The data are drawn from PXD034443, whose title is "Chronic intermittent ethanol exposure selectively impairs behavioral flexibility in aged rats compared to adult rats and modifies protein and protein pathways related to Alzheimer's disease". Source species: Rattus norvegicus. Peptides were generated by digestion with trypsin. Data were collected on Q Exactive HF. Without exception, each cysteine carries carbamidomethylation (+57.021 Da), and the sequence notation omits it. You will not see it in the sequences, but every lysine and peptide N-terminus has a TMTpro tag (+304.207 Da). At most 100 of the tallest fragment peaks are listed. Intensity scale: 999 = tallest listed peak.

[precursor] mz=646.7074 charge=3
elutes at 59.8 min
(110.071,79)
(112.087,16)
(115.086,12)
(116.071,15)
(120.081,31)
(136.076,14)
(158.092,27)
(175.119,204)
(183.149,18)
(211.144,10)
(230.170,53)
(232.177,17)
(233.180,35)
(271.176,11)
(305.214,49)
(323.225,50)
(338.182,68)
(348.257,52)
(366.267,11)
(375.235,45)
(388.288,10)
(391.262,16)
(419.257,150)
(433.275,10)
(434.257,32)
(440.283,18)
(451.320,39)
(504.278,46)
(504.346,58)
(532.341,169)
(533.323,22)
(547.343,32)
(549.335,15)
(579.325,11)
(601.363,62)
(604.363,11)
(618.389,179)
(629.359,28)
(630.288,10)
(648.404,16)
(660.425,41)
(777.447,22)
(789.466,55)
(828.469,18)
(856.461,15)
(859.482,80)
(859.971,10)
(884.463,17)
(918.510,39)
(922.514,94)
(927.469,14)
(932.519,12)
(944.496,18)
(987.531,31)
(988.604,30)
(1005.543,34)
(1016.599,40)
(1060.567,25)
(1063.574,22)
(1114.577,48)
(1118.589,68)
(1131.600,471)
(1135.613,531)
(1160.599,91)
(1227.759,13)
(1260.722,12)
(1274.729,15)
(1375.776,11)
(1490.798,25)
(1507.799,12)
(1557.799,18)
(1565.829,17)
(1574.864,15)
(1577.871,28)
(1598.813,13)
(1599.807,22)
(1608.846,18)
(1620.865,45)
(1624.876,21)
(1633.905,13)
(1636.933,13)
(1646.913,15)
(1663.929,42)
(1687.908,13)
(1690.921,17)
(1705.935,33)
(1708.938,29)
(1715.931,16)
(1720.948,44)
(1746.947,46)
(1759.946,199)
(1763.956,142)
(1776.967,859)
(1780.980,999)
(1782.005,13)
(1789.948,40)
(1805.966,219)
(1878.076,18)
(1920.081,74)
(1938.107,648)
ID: QKEPFVFASVR with a sodium ion in place of a proton (+21.982 Da); the site is not settled [40%]
Measured neutral mass: 1937.100 Da
Assignments: 175.119 = y1, 579.325 = y5, 922.514 = y8, 433.275 = b1, 1016.599 = b3, 1260.722 = b5, 158.092 = y1-NH3, 1646.913 = b9-H2O, 988.604 = a3, 1938.107 = precursor, 112.087 = immonium R-NH3, 120.081 = immonium F, 305.214 = tag ion